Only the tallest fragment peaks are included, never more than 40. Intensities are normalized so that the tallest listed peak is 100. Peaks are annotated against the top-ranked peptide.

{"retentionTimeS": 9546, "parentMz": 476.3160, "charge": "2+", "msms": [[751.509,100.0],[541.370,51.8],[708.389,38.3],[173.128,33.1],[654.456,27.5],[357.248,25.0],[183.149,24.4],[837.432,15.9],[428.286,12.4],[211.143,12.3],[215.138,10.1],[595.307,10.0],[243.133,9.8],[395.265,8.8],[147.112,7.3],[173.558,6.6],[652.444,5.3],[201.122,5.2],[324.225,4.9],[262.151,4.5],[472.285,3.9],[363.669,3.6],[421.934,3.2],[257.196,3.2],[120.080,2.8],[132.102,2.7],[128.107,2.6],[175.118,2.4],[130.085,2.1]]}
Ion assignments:
* 130.085 = y1-NH3
* 147.112 = y1
* 173.128 = a2
* 183.149 = int. IP-CO
* 201.122 = b2
* 211.143 = int. IP
* 324.225 = int. IPI
* 357.248 = y3
* 395.265 = int. PIIA
* 428.286 = y4
* 541.370 = y5
* 654.456 = y6
* 751.509 = y7
Peptide matches:
  SIPIIAPIK (99%)
Mass error: +1.0 ppm | Intensity explained: 72% | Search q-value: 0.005 | Measured neutral mass: 950.617 Da | Cleavage: one end was not made by the enzyme | Order not fixed by the main ion series: S1-I2, P7-I8

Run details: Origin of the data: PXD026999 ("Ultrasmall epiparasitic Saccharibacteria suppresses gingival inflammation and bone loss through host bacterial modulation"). The sample is from Schaalia odontolytica. Experimental condition: material: cell wall; medium: brain heart infusion (BHI) broth; time: 24 h growth; extract: mutanolysin-released cell wall proteins. Enzymatic digestion was performed using trypsin. Mass spectrometer: Orbitrap Fusion.